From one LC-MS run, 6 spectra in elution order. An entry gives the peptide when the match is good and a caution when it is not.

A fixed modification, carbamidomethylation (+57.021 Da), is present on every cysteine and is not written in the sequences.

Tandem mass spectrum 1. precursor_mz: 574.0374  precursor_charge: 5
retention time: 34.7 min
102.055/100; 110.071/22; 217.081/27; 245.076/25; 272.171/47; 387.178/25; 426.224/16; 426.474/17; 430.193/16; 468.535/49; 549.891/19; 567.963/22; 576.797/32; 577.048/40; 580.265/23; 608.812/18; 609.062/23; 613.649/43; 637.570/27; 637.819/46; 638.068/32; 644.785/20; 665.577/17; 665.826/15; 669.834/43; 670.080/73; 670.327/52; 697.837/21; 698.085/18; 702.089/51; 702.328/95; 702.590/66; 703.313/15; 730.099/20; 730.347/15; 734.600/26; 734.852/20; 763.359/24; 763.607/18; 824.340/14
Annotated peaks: none
Call: none found

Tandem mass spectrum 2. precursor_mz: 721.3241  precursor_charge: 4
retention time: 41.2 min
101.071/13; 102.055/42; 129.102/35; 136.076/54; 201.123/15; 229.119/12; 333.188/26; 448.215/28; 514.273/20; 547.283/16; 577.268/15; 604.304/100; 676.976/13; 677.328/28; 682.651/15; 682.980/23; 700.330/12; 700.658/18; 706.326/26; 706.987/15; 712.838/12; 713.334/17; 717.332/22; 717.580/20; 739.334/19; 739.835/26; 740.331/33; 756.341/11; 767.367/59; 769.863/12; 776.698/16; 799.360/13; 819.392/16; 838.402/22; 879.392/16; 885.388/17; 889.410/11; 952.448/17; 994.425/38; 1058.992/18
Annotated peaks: none
Call: no peptide assigned

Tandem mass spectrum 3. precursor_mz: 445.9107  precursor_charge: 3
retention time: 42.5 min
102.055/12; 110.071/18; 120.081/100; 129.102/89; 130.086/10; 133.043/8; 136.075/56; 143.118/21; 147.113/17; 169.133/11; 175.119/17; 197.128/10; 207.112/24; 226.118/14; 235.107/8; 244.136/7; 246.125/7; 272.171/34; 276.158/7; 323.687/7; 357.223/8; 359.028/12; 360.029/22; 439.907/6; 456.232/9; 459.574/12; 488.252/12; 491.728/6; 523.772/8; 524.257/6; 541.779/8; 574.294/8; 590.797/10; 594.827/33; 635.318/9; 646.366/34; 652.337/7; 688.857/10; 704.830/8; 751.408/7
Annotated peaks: none
Call: no peptide assigned

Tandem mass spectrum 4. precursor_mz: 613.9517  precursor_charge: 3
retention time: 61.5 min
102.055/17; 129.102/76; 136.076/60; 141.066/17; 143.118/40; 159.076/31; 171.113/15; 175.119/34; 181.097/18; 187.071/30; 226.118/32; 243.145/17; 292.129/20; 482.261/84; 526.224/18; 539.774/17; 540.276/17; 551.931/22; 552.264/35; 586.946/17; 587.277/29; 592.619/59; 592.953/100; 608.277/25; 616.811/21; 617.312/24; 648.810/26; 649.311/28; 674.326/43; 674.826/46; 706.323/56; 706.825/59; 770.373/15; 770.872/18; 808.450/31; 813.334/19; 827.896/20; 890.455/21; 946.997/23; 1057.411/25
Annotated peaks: none
Call: unknown

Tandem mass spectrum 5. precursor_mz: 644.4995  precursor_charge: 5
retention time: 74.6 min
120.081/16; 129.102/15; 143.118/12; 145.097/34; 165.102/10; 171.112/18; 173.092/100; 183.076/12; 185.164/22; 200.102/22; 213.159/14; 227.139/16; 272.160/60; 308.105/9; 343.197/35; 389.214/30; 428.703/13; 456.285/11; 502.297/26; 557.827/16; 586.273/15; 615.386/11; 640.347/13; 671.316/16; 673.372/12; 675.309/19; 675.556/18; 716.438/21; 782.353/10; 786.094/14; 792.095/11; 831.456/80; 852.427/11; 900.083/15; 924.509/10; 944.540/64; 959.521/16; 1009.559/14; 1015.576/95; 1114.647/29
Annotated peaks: none
Call: unknown

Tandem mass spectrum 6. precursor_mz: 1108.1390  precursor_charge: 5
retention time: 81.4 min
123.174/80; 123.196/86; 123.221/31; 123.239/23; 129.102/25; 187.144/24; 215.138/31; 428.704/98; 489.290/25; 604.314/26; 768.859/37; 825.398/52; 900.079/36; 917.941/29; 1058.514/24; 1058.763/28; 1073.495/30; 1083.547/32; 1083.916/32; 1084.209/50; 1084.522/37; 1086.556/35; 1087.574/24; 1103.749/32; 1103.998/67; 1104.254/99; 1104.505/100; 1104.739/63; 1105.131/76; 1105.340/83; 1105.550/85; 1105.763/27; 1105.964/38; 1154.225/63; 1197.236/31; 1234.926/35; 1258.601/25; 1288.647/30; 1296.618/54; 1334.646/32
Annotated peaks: none
Call: unknown

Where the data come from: Conditions of this sample: material: tempeh; extract: SDS lysate, S-Trap tryptic peptides. Enzymatic digestion was performed using trypsin. Spectra were recorded on Orbitrap Exploris 480 using HCD fragmentation.